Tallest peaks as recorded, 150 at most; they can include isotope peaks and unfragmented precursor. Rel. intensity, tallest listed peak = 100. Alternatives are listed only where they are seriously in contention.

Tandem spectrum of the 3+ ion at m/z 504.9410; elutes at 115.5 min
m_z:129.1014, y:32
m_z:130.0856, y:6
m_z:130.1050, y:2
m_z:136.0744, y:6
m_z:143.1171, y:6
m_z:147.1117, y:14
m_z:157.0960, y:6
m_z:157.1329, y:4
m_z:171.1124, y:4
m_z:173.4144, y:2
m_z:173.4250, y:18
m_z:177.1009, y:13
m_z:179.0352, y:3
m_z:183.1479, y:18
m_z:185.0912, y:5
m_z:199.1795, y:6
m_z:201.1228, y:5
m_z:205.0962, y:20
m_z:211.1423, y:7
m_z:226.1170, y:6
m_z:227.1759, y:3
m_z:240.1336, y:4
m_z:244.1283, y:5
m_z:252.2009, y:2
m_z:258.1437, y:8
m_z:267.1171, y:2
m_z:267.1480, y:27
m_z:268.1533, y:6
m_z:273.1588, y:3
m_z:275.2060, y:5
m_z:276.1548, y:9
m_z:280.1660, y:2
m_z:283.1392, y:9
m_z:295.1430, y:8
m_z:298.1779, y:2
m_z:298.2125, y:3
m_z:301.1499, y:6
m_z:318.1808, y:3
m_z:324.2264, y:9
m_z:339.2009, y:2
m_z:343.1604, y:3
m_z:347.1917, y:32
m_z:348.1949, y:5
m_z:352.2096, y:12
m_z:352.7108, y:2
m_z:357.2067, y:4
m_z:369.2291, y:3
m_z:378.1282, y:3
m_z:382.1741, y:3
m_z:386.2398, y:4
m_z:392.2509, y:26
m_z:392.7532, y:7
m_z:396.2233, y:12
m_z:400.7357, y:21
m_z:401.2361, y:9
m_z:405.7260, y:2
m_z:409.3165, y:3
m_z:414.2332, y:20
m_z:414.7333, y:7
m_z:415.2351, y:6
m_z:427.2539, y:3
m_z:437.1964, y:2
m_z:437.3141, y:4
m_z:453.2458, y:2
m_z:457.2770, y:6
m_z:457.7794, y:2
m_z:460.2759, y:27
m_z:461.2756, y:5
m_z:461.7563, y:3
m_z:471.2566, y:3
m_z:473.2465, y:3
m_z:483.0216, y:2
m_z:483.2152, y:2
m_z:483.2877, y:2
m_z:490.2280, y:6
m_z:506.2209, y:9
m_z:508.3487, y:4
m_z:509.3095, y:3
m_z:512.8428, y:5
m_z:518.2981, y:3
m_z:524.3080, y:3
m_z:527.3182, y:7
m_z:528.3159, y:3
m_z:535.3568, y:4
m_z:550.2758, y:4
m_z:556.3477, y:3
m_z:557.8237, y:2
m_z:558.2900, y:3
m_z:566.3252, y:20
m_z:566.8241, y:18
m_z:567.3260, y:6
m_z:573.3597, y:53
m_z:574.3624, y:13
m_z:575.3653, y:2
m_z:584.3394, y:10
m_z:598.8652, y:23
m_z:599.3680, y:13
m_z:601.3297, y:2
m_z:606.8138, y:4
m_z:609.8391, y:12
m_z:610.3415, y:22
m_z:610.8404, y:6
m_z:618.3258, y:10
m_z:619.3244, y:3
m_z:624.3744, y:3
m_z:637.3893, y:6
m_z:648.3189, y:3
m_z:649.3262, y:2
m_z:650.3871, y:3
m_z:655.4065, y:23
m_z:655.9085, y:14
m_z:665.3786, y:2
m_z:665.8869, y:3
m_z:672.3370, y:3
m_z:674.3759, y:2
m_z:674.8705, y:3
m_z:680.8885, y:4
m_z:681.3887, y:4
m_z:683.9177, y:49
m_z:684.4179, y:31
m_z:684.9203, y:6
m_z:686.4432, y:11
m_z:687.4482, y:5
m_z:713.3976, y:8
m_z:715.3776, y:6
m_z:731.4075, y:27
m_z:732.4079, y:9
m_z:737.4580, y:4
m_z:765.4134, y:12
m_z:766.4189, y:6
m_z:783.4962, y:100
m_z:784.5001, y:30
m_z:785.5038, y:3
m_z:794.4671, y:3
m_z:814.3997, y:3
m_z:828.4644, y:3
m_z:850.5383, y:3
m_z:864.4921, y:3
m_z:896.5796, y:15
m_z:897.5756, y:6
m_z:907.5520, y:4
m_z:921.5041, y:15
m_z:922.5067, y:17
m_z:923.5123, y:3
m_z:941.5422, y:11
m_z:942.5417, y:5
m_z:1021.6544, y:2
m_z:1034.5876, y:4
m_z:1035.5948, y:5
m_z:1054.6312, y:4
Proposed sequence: FFSPLGVDDFIKK
Confidence in the match: high
PTMs: none
Monoisotopic mass: 1511.8024 Da
Measured neutral mass: 1511.801 Da
Order taken from the database: F10-I11
Assigned peaks: 147.11: y1, 275.21: y2, 535.36: y4, 650.39: y5, 765.41: y6, 864.49: y7, 921.50: y8, 1034.59: y9, 566.33: y10++, 609.84: y11++, 295.14: b2, 382.17: b3, 129.10: y1-H2O, 130.09: y1-NH3, 601.33: y11-NH3++, 674.38: y12-H2O++, 674.87: y12-NH3++, 267.15: a2, 130.11: y1-H2O M+1, 268.15: a2 M+1, 566.82: y10++ M+1, 567.33: y10++ M+2, 766.42: y6 M+1, 922.51: y8 M+1, 923.51: y8 M+2, 1035.59: y9 M+1
Further peaks fit a co-eluting peptide: FGIGDKLPILIAEK (3+, m/z 505.30): 205.10: b2, 276.15: y2, 318.18: b3, 347.19: y3, 460.28: y4, 490.23: b5, 573.36: y5, 618.33: b6, 686.44: y6, 731.41: b7, 783.50: y7, 828.46: b8, 896.58: y8, 941.54: b9, 1054.63: b10

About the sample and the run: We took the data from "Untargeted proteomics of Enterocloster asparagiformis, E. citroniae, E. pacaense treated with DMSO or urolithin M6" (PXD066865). Sample conditions: material: cell lysate; treatment: vehicle (DMSO); time: 4 h. Protease for the digest: trypsin. Acquisition was done on Orbitrap Fusion.